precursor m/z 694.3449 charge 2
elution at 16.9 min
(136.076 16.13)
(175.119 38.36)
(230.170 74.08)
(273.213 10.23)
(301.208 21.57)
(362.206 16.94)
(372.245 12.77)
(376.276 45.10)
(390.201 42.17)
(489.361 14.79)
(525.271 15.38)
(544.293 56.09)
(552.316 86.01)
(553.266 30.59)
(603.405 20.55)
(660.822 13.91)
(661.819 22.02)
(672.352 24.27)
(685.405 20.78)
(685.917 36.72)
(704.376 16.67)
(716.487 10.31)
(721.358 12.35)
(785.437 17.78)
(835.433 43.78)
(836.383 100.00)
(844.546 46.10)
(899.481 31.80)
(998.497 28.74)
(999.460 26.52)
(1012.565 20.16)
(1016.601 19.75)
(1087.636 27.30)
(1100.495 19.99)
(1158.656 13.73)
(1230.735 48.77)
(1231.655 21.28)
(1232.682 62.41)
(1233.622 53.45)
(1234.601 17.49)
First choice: [+229.1629]-C[+57.0215]YPADYTLR
Assignment confidence: confident
Other contenders: none
Formula: C59[13C]4H95N14[15N]O18S
Monoisotopic mass: 1386.6805 Da
Error: -3.8 ppm
Explained intensity: 42%
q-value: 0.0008
From protein: Chitinase (CHLRE_10g458350v5, A0A2K3DBP7)
Organism: Chlamydomonas reinhardtii
Precursor neutral mass: 1386.675 Da
Stretches of unproven order: P3-A4, Y6-T7
Marked peaks: 136.076 (imm. Y), 175.119 (y1), 230.170 (tag ion), 362.206 (a1), 390.201 (b1), 525.271 (a2), 552.316 (y4), 553.266 (b2), 721.358 (b4), 835.433 (y7), 836.383 (b5), 998.497 (y8), 1100.495 (b7)

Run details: Sample organism: Chlamydomonas reinhardtii. Digested with trypsin. The mass spectrometer used was Orbitrap Fusion, with HCD as the fragmentation method.